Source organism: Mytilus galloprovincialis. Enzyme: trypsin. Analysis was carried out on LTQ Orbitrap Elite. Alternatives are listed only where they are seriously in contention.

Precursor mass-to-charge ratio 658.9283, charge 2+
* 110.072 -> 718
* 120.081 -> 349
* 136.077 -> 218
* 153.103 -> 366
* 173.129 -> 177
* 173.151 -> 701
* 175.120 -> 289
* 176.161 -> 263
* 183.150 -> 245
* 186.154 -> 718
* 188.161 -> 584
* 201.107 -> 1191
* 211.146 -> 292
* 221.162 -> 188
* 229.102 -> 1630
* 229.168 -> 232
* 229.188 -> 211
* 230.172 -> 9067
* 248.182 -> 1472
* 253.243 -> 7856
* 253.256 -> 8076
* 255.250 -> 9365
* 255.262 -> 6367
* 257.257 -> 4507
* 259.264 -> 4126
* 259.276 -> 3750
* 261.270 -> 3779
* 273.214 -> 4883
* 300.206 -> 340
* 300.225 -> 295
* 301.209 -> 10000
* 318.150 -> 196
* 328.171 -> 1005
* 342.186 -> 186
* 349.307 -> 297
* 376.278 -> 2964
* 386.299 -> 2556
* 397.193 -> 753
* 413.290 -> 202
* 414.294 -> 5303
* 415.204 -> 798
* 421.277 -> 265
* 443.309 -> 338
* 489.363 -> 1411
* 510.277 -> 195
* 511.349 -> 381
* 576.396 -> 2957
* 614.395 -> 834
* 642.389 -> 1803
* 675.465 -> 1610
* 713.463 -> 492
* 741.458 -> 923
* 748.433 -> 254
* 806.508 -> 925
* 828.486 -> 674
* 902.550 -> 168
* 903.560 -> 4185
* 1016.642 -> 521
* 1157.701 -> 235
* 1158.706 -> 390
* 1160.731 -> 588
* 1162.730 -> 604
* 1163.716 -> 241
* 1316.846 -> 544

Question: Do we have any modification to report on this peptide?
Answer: Yes. Present: a TMT 6/10/11-plex tag on the N-terminus and a TMT 6/10/11-plex tag on K8.

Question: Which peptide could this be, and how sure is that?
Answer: {"[TMT6plex]-ALPMVSIK[TMT6plex]": 0.99}

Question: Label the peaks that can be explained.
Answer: {"y1 +K[TMT6plex]": 376.278, "y2 +I": 489.363, "y3 +S": 576.396, "y4 +V": 675.465, "y5 +M": 806.508, "y6 +P": 903.560, "y7 +L": 1016.642, "b1 +[TMT6plex]-A": 301.209, "b2 +L": 414.294, "b3 +P": 511.349, "b4 +M": 642.389, "b5 +V": 741.458, "b6 +S": 828.486, "a1": 273.214, "a2": 386.299, "a4": 614.395, "a5": 713.463, "prec": 1316.846, "internal MVS": 318.150, "internal PMV": 328.171, "internal LPM": 342.186, "internal PMVS": 415.204, "whole tag": 230.172}

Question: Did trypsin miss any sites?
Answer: Count: 0.

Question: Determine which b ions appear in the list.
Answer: b1, b2, b3, b4, b5 and b6.

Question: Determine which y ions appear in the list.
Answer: y1, y2, y3, y4, y5, y6 and y7.

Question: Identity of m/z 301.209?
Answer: For m/z 301.209, the assignment is b1: the first residue (A), charge 1+.